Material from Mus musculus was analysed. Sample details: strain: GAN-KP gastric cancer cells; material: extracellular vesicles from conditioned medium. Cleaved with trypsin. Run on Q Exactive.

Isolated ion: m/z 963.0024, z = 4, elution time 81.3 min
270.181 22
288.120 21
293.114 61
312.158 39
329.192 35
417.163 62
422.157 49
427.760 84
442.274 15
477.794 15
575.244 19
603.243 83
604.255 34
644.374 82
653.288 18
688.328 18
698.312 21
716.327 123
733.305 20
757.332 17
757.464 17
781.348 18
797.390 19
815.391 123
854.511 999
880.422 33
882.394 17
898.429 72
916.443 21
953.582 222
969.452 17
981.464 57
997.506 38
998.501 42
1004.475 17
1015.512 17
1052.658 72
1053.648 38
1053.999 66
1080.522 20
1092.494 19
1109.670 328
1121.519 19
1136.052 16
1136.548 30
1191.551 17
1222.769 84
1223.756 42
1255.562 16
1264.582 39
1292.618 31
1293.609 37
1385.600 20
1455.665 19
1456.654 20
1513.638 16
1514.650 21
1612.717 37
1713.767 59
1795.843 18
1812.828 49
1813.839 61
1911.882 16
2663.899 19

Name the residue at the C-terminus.
Arginine, i.e. R.

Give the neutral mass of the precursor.
3847.980 Da, found by subtracting 1.00728 from the m/z and multiplying the difference by 4.

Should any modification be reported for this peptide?
No modifications to list.

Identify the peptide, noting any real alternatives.
TGEEWLVTVQDTEAHVPDVYEEVLGVVPITTLGPR, secure, 99%

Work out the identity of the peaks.
int. VLG = 270.181; b3 = 288.120; int. YE = 293.114; int. VPD = 312.158; y3 = 329.192; b4 = 417.163; int. YEE = 422.157; y8^2+ = 427.760; y4 = 442.274; a5 = 575.244; b5 = 603.243; y6 = 644.374; a6 = 688.328; b6-H2O = 698.312; b6 = 716.327; int. PDVYEE = 733.305; y7 = 757.464; b7-H2O = 797.390; b7 = 815.391; y8 = 854.511; b16^2+ = 898.429; b8 = 916.443; y9 = 953.582; b9-H2O = 997.506; b9-H2O iso1 = 998.501; b18^2+ = 1004.475; b9 = 1015.512; y10 = 1052.658; b19^2+ = 1053.999; y11 = 1109.670; b21-NH3^2+ = 1191.551; y12 = 1222.769; b22-H2O^2+ = 1255.562; b22^2+ = 1264.582; b16 = 1795.843

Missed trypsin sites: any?
Missed sites: 0.

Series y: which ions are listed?
y3, y4, y6, y7, y8, y9, y10, y11 and y12.

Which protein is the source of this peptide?
Major vault protein (Mvp, Q9EQK5), residues 245 to 279.